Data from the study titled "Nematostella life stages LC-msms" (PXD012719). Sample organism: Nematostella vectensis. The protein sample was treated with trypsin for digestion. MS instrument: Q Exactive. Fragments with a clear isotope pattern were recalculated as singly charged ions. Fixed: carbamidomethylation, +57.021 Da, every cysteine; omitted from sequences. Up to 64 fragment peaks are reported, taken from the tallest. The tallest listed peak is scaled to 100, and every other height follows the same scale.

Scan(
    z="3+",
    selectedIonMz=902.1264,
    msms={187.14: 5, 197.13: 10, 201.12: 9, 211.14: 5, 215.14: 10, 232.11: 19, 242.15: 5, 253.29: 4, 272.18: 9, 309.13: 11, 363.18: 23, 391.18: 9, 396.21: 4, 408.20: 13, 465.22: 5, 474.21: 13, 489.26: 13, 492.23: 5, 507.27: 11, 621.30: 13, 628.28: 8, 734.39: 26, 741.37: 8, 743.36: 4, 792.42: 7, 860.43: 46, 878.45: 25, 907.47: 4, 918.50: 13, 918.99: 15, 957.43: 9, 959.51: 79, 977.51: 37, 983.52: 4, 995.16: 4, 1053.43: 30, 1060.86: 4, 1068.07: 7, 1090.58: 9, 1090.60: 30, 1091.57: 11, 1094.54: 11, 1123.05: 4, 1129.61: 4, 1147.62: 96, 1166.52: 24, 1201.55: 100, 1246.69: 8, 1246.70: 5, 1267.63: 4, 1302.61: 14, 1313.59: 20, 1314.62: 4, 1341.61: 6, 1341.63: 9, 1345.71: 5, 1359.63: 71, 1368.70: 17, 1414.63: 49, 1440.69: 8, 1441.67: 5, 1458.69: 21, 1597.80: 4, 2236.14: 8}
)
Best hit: [+43.0058]-AGHVVNIGSVLGVVGTPFSEIYCASK [high]
Modifications: carbamylation on the N-terminus
Formula: C120H190N32O37S
Theoretical neutral mass: 2703.3690 Da
Precursor mass error: -4.3 ppm
Share of listed intensity explained: 63%
Bond coverage: 18 of 25
Protein match: Retinol dehydrogenase 8 (NEMVEDRAFT_v1g165005, A7S0P8)
Position in protein: 168-193
Neutral mass: 2703.357 Da
Residues whose order the peaks leave open: A1-H3, P17-F18, S19-E20, C23-K26
Annotation: 309.13 (b3), 396.21 (b8++), 408.20 (b4), 465.22 (y4), 489.26 (b10++), 507.27 (b5), 621.30 (b6), 628.28 (y5), 734.39 (b7), 741.37 (y6), 792.42 (b17-NH3++), 860.43 (b9-H2O), 878.45 (b9), 957.43 (y8), 959.51 (b10-H2O), 977.51 (b10), 1090.60 (b11), 1129.61 (b12-H2O), 1147.62 (b12), 1201.55 (y10), 1246.69 (b13), 1302.61 (y11), 1341.61 (y12-H2O), 1359.63 (y12), 1440.69 (y13-H2O), 1441.67 (y13-NH3), 1458.69 (y13)